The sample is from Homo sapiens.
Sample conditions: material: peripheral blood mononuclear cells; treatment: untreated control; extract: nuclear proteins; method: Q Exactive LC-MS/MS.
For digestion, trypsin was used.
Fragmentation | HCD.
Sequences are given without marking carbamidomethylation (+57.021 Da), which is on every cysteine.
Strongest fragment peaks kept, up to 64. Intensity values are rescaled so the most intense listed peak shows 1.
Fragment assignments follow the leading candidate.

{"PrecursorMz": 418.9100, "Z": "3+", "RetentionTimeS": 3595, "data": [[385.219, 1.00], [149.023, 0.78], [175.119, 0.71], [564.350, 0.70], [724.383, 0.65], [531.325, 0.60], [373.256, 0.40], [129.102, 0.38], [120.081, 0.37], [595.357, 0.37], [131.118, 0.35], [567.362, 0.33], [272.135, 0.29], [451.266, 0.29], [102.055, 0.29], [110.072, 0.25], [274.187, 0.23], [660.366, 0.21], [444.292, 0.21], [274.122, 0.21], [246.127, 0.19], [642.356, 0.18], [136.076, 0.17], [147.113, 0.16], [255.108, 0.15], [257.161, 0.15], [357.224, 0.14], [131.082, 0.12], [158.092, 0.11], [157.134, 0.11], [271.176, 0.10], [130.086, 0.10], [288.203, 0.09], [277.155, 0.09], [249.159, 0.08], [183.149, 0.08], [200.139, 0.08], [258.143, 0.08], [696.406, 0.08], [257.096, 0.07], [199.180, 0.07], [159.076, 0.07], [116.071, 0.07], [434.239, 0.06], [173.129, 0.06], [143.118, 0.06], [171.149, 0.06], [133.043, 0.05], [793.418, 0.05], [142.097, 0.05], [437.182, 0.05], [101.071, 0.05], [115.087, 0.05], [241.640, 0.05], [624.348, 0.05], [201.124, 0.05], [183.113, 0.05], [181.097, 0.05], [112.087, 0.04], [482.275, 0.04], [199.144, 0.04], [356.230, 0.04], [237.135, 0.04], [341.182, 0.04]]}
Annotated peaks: 175.119 -> y1 | 274.187 -> y2 | 373.256 -> y3 | 444.292 -> y4 | 531.325 -> y5 | 660.366 -> y6 | 272.135 -> b2 | 385.219 -> b3 | 482.275 -> b4 | 241.640 -> b4++ | 595.357 -> b5 | 158.092 -> y1-NH3 | 257.161 -> y2-NH3 | 356.230 -> y3-NH3 | 642.356 -> y6-H2O | 255.108 -> b2-NH3 | 793.418 -> b7-H2O | 357.224 -> a3 | 567.362 -> a5 | 131.082 -> internal-SA-CO | 159.076 -> internal-SA | 171.149 -> internal-VV-CO | 199.144 -> internal-VV | 258.143 -> internal-SAV | 102.055 -> E immonium | 112.087 -> R-NH3 immonium
Shortlist:
#1 DRLPLESAVVR: high
Share of listed intensity explained: 49%; Backbone bonds with an ion: 9 of 10; Protein: DNA excision repair protein ERCC-5 (ERCC5, P28715); Residues the ladder does not order: D1-R2